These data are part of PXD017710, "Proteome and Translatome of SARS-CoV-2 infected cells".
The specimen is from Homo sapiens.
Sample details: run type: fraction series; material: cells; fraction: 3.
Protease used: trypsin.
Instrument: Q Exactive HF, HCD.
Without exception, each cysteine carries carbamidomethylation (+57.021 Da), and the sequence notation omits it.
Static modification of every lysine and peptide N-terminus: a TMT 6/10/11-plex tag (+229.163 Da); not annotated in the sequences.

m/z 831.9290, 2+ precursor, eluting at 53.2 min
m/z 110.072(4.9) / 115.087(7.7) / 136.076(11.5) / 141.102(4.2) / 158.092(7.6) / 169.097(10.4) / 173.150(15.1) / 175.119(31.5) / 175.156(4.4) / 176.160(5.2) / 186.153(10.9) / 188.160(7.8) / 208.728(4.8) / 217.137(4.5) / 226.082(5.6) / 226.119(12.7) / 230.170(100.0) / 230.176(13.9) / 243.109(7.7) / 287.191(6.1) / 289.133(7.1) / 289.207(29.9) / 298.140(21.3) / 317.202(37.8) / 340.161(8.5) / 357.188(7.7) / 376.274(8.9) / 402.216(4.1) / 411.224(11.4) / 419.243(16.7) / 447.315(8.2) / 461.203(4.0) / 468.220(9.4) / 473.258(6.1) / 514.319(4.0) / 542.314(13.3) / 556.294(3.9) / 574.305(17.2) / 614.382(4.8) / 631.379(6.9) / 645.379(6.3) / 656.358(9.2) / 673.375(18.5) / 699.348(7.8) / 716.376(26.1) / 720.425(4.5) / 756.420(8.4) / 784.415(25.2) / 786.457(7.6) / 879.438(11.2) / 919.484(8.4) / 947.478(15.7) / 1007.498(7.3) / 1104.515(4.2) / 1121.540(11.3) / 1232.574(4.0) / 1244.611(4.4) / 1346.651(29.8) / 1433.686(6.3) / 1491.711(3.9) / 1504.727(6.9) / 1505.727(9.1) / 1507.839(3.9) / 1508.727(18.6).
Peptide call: SPQNQYPAELMR (very high)
Modified residues: only the fixed ones
Precursor mass error: +2.2 ppm
Matched intensity: 69%
Backbone bonds with an ion: 7 of 11
Source protein: DNA replication licensing factor MCM7 (MCM7, P33993)
Species: Homo sapiens
Measured neutral mass: 1661.843 Da
Peak assignments:
m/z 110.072(4.9) = ? / 115.087(7.7) = ? / 136.076(11.5) = Imm-Y / 141.102(4.2) = internal-PA-CO / 158.092(7.6) = y1-NH3 / 169.097(10.4) = internal-PA / 173.150(15.1) = ? / 175.119(31.5) = y1 / 175.156(4.4) = ? / 176.160(5.2) = ? / 186.153(10.9) = ? / 188.160(7.8) = ? / 208.728(4.8) = ? / 217.137(4.5) = ? / 226.082(5.6) = ? / 226.119(12.7) = internal-PQ / 230.170(100.0) = whole tag / 230.176(13.9) = ? / 243.109(7.7) = internal-QN / 287.191(6.1) = ? / 289.133(7.1) = y2-NH3 / 289.207(29.9) = a1 / 298.140(21.3) = internal-PAE / 317.202(37.8) = b1 / 340.161(8.5) = internal-PQN / 357.188(7.7) = ? / 376.274(8.9) = ? / 402.216(4.1) = y3-NH3 / 411.224(11.4) = internal-PAEL / 419.243(16.7) = y3 / 447.315(8.2) = ? / 461.203(4.0) = internal-YPAE / 468.220(9.4) = internal-PQNQ / 473.258(6.1) = ? / 514.319(4.0) = a3 / 542.314(13.3) = b3 / 556.294(3.9) = ? / 574.305(17.2) = ? / 614.382(4.8) = ? / 631.379(6.9) = ? / 645.379(6.3) = ? / 656.358(9.2) = b4 / 673.375(18.5) = ? / 699.348(7.8) = y6-NH3 / 716.376(26.1) = y6 / 720.425(4.5) = ? / 756.420(8.4) = a5 / 784.415(25.2) = b5 / 786.457(7.6) = ? / 879.438(11.2) = y7 / 919.484(8.4) = a6 / 947.478(15.7) = b6 / 1007.498(7.3) = y8 / 1104.515(4.2) = y9-NH3 / 1121.540(11.3) = y9 / 1232.574(4.0) = y10-NH3 / 1244.611(4.4) = b9 / 1346.651(29.8) = y11 / 1433.686(6.3) = ? / 1491.711(3.9) = ? / 1504.727(6.9) = ? / 1505.727(9.1) = ? / 1507.839(3.9) = ? / 1508.727(18.6) = ?.